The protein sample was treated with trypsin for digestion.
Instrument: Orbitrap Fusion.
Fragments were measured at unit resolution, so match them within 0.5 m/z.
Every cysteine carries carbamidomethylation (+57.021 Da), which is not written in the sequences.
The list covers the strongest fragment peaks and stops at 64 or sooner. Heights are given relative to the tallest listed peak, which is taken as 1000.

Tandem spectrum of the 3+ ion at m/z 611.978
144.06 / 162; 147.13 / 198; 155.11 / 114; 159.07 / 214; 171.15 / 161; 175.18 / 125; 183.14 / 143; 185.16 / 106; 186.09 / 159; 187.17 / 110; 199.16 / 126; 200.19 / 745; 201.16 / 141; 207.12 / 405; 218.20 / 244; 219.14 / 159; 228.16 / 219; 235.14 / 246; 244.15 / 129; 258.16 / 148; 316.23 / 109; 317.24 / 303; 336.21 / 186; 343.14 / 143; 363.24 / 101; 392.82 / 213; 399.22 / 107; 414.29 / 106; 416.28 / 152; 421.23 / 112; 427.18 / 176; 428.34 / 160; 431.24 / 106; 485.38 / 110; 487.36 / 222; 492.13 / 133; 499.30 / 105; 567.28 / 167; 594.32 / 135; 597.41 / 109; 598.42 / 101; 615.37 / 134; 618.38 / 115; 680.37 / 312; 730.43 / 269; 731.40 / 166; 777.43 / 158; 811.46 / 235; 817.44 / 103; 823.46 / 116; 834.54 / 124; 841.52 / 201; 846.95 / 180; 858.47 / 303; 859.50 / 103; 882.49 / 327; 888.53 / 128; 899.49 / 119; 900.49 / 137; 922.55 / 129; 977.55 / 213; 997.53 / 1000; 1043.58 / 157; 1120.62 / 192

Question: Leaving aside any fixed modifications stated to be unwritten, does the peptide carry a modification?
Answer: No modifications to list.

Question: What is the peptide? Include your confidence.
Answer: SFQEWLGQQDQAVVAK
Est. probability: 99%
Could also be: none found

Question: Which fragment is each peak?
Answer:
m/z 200.19: y2-H2O
m/z 207.12: a2
m/z 317.24: y3
m/z 858.47: y8
m/z 730.43: y7
m/z 235.14: b2
m/z 218.20: y2
m/z 487.36: y5
m/z 159.07: imm W
m/z 147.13: y1
m/z 731.40: y7 isotope
m/z 1043.58: y10
m/z 416.28: y4
m/z 615.37: y6
m/z 492.13: b4
m/z 244.15: y5++
m/z 597.41: y6-H2O
m/z 859.50: y8 isotope
m/z 363.24: b3

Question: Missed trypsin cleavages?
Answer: Missed cleavages: none.